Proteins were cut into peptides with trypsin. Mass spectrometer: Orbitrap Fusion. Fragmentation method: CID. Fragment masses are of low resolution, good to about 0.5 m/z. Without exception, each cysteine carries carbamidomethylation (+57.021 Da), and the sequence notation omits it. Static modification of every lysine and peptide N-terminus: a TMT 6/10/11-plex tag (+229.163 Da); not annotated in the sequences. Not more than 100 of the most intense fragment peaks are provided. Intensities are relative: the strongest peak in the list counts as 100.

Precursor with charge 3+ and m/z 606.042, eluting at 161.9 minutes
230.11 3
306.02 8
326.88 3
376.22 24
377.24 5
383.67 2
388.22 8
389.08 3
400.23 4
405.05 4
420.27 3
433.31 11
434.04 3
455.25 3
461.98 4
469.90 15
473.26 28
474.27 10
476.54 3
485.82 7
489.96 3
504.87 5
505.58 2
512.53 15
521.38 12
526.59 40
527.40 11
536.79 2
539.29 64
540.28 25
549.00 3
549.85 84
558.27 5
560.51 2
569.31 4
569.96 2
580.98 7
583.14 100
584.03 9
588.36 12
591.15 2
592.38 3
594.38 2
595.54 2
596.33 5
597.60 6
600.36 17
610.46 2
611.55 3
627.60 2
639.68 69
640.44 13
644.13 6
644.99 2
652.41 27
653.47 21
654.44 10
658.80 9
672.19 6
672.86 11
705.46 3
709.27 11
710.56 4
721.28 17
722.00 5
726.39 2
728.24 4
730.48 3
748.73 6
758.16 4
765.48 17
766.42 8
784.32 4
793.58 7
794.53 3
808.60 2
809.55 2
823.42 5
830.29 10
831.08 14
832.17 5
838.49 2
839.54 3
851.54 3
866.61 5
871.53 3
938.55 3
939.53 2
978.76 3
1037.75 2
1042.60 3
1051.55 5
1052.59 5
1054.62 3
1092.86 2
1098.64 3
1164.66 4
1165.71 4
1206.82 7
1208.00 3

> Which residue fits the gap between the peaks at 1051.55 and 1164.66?
Delta = 113.11; match: leucine or isoleucine (L/I) (residue mass 113.08).

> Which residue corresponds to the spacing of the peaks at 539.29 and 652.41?
Gap: 113.12 | Match: leucine or isoleucine (L/I) | Residue mass: 113.08

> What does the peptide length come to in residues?
10 amino acid residues.

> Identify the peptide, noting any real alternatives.
RLFEYILLYK
Certainty: 0.99

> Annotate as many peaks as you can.
376.22: y1 | 539.29: y2 | 652.41: y3 | 765.48: y4 | 938.55: b5 | 469.90: b5++ | 1051.55: b6 | 526.59: b6++ | 1164.66: b7 | 583.14: b7++ | 639.68: b8++ | 721.28: b9++ | 521.38: y6++ or y2-H2O | 600.36: p-H2O+++ | 377.24: y1 13C | 540.28: y2 13C | 766.42: y4 13C | 939.53: b5 13C

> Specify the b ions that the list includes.
b5, b6, b7, b8 and b9.

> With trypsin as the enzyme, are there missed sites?
Yes, 1: after R1.

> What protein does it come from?
Mammalian ependymin-related protein 1 (EPDR1, Q9UM22), residues 90 to 99.